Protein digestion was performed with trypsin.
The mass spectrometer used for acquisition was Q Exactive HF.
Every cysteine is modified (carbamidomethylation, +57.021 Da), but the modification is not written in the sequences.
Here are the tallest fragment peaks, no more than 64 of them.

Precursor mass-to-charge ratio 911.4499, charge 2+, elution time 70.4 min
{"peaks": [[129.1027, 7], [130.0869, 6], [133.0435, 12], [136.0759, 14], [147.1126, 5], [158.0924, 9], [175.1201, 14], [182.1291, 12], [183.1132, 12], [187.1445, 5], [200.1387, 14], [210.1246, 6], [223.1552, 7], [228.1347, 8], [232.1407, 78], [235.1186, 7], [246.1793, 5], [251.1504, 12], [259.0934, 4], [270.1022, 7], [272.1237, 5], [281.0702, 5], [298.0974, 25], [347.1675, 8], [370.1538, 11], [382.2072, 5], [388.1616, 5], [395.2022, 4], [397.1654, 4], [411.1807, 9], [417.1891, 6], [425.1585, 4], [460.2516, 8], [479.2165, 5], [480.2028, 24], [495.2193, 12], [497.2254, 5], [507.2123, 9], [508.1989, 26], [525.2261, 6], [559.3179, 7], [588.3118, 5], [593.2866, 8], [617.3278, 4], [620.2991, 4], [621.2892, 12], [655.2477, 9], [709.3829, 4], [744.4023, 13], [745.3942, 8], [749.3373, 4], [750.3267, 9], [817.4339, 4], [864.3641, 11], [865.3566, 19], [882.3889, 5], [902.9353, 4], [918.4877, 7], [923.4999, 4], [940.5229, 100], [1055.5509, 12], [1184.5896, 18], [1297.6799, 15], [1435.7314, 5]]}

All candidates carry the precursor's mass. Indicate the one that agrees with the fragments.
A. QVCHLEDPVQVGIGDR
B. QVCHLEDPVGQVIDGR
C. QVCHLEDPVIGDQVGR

B, which is QVCHLEDPVGQVIDGR. b and y ions with a match: 12 for A, 14 for B and 11 for C.

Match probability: 99%
Peak annotations: imm(C(cam)) 133.04; y1-17 158.09; y1 175.12; a2 200.14; b2-18 210.12; internal HL-28 223.16; b2 228.13; y2 232.14; internal HL 251.15; internal CH-28 270.10; internal CH 298.10; y3 347.17; b3-18 370.15; internal PVGQ 382.21; b3 388.16; internal VCH 397.17; internal CHL 411.18; y4 460.25; internal HLED 495.22; b4-18 507.21; b4-17 508.20; b4 525.23; y5 559.32; b5-18 620.30; b5-17 621.29; y7 744.40; b6-18 749.34; b6-17 750.33; b7-18 864.36; b7-17 865.36; b7 882.39; precursor-17^2 902.94; y9-17 923.50; y9 940.52; y10 1055.55; y11 1184.59; y12 1297.68